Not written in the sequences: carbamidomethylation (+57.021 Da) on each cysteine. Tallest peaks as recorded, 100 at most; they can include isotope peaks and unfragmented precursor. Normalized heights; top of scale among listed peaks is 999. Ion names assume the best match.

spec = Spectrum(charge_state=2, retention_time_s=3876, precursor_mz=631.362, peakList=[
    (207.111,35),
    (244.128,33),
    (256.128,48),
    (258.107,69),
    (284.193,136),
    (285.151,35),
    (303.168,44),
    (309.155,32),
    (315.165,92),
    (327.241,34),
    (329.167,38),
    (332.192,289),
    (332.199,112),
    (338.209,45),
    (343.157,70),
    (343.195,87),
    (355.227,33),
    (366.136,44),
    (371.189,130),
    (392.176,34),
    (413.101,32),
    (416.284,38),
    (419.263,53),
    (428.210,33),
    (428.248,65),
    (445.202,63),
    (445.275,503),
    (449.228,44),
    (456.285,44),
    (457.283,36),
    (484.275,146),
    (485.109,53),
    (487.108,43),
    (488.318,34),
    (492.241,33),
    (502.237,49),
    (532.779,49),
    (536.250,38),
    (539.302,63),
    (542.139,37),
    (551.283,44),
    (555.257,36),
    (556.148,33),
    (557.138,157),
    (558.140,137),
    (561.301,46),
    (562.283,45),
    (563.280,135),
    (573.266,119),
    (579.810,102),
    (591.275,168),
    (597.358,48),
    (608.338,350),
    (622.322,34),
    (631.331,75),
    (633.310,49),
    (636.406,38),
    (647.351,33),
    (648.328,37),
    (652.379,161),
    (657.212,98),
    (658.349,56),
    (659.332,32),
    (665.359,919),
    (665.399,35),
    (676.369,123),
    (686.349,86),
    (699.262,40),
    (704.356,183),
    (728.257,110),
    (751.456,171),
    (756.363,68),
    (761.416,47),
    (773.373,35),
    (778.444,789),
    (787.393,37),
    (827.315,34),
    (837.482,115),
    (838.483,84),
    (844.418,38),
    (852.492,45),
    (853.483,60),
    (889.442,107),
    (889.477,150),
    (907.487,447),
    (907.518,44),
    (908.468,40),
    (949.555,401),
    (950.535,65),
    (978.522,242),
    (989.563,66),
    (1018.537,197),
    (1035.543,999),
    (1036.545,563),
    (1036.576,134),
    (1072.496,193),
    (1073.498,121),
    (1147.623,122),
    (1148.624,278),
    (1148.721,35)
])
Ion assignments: 332.192 is y3 +NAK, 445.275 is y4 +L, 608.338 is y5 +Y, 665.359 is y6 +G, 778.444 is y7 +L, 907.487 is y8 +E, 978.522 is y9 +A, 1035.543 is y10 +G, 1148.624 is y11 +L, 284.193 is b3 +LLG, 484.275 is b5 +AE, 597.358 is b6 +L, 315.165 is y3-NH3, 428.248 is y4-NH3, 648.328 is y6-NH3, 761.416 is y7-NH3, 889.477 is y8-H2O, 258.107 is GAE internal, 371.189 is LGAE internal, 1036.545 is y10 13C
Best hit: LLGAELGYLNAK (confidence 99%)
Bonds covered: 9 of 11 | Observed mass: 1260.709 Da

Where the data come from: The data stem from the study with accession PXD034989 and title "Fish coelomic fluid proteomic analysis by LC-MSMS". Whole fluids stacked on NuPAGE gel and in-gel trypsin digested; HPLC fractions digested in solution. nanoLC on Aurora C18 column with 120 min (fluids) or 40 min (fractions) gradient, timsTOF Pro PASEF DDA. The proteins underwent trypsin digestion. Spectra from timsTOF Pro.